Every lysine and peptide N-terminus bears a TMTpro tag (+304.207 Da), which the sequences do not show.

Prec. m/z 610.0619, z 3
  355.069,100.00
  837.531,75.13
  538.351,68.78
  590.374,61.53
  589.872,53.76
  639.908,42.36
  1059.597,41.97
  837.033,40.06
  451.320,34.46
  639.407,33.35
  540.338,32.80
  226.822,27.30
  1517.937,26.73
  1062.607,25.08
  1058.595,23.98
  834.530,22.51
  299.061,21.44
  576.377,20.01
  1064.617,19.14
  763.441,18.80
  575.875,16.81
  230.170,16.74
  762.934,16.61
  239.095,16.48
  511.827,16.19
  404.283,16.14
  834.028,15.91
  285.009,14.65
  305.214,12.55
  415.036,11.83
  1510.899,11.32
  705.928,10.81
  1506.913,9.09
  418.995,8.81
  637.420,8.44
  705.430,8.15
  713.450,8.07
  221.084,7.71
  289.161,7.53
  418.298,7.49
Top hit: VVEALEKK
Posterior probability: 50%
Alternatives: none found
Fragment annotation: 451.320 y1, 404.283 b1, 590.374 y5-NH3^2, 305.214 tag ion

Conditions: Enzymatic digestion was performed using trypsin. Acquired on Orbitrap Fusion Lumos.